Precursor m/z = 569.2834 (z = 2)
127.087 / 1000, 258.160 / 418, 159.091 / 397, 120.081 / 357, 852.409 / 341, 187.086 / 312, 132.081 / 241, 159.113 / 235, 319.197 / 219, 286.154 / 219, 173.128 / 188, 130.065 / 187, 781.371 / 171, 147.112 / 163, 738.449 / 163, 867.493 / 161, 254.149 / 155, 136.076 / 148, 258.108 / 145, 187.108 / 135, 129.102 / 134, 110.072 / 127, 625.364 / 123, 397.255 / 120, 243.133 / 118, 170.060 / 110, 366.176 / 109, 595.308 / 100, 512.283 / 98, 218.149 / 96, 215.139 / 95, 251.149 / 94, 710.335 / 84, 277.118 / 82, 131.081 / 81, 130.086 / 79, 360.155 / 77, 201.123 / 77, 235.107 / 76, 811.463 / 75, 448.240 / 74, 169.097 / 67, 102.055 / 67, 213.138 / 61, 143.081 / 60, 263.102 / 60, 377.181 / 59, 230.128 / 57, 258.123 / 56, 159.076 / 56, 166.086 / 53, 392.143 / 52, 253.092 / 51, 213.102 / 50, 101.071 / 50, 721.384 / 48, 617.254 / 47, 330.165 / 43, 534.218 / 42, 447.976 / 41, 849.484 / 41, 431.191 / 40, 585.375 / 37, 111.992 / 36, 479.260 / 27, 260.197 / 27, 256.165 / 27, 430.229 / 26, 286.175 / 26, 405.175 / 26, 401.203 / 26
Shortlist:
1. VWAADFETAK (prob. 99%)
Modifications: none
Chemical formula: C53H76N12O16
Error: +1.8 ppm
Matched intensity: 37%
Cleavages seen: 8 of 9
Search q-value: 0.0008
Source protein: Uncharacterized protein (Synpcc7942_2376, Q31KL3)
Location: 33-42
Taxon: Synechococcus elongatus
Measured neutral mass: 1136.552 Da
Annotated peaks:
m/z 102.06: Imm-E
m/z 120.08: Imm-F
m/z 129.10: y1-H2O
m/z 130.09: y1-NH3
m/z 147.11: y1
m/z 159.09: Imm-W
m/z 201.12: y2-NH3
m/z 218.15: y2
m/z 258.11: internal AAD
m/z 258.16: a2
m/z 286.15: b2
m/z 319.20: y3
m/z 392.14: internal DFE
m/z 405.18: internal AADF
m/z 430.23: y4-H2O
m/z 448.24: y4
m/z 595.31: y5
m/z 710.34: y6
m/z 781.37: y7
m/z 852.41: y8

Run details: The sample was obtained from Synechococcus elongatus PCC 7942 = FACHB-805. Sample details: strain: PCC 7942; material: isolated thylakoid membranes; genotype: wild type; medium: BG11; treatment: growth light (40 µmol photons m-2 s-1); time: 14 days. The proteins underwent trypsin digestion. The peptides were measured on Q Exactive.